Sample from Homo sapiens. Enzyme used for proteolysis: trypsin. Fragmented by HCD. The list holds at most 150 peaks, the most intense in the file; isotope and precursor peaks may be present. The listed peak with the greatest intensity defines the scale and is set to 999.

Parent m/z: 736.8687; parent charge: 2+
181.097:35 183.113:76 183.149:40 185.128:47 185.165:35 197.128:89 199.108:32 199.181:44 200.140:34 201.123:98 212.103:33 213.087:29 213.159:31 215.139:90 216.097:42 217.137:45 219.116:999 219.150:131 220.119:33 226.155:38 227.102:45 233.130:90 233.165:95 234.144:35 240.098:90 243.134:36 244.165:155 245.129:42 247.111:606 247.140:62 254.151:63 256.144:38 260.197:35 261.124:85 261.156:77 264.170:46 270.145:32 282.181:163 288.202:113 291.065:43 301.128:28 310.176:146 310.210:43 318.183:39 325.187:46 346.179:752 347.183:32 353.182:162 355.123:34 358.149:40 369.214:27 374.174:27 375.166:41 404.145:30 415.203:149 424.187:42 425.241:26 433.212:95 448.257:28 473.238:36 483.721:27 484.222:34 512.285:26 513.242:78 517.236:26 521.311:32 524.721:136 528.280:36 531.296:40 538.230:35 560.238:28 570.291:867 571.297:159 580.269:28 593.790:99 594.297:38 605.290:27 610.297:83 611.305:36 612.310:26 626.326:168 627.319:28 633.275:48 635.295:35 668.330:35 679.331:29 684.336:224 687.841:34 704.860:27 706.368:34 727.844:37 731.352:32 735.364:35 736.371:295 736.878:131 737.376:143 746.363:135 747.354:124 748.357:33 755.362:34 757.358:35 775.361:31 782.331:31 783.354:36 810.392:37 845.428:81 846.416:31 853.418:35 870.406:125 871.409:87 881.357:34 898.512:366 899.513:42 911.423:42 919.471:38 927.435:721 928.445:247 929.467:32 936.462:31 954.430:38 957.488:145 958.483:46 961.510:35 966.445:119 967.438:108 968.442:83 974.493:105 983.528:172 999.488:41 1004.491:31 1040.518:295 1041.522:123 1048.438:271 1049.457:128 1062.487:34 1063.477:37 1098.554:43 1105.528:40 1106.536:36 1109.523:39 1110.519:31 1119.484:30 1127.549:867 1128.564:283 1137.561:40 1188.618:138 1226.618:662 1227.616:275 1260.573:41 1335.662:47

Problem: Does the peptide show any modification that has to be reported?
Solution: Affirmative: oxidation on M1.

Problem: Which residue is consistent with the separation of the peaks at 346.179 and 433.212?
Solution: The peaks are 87.033 apart, matching serine (S) with residue mass 87.032.

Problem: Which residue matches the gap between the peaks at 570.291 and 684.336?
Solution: Difference 114.045, in line with asparagine (N) (residue mass 114.043).

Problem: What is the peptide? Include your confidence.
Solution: M(ox)VVSIGWNPYYK
Est. probability: 99%
Could also be: -

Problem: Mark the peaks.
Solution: a2 (219.116); y4 (570.291); y9 (1127.549); b3 (346.179); y7 (927.435); y10 (1226.618); b2 (247.111); y8 (1040.518); y10 M+1 (1227.616); y7 M+1 (928.445); y5 (684.336); b3-CH4SO (282.181); y4 M+1 (571.297); b4-H2O (415.203); y2 (310.176); y6 (870.406); y8 M+1 (1041.522); internal SI (201.123); b4 (433.212); internal PY-CO (233.130); y6 M+1 (871.409); internal PY (261.124); b2-CH4SO (183.113); internal PYY (424.187); internal NPY (375.166); internal GWN (358.149); a3 (318.183); b5-H2O (528.280); y3 (473.238); internal NPYY (538.230); a2 M+1 (220.119); internal NP (212.103); b3 M+1 (347.183); internal WN (301.128); b4-CH4SO (369.214)